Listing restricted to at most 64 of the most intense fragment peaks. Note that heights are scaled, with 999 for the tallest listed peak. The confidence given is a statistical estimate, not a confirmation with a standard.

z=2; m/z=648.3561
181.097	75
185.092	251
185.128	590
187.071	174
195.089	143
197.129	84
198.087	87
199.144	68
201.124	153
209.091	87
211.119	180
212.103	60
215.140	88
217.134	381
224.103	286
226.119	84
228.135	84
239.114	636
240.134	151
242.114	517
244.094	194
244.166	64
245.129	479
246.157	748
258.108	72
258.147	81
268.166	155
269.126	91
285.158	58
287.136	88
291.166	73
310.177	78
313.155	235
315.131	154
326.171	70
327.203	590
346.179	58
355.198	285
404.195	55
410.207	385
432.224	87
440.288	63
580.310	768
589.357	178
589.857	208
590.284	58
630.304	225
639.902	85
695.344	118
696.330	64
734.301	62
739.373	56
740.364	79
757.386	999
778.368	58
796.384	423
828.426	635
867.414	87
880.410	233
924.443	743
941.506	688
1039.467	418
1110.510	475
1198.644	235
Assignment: PSGILAPVEADAR
P(correct): 0.90
Calculated monoisotopic mass: 1294.6881 Da | Error: +7.4 ppm | Share of listed intensity explained: 39% | Backbone bonds with an ion: 8 of 12 | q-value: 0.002 | Order not shown by the fragments: P7-E9, A10-D11, A12-R13
Fragment annotation:
y7+: 757.39
y2+: 246.16
y9+: 941.51
y8+: 828.43
a4+: 327.20
b3+: 242.11
b3-H2O+: 224.10
b4+: 355.20
b2+: 185.09
y12+: 1198.64
int APV: 268.17
int SGI-H2O: 240.13
y4+: 432.22
int SGI: 258.15
y7-NH3+: 740.36
int ADA: 258.11
int PVE: 326.17
y7-H2O+: 739.37

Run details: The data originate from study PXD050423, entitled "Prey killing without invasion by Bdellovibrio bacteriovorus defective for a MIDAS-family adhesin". The sample: organism: Escherichia coli prey with Bdellovibrio bacteriovorus predator; strain: B. bacteriovorus HD100 Δbd0875 on E. coli S17-1; material: empty bdelloplasts enriched by Percoll gradient; genotype: predator deletion of bd0875 (MIDAS adhesin). The protease here was trypsin. Instrument and fragmentation method: Q Exactive, HCD.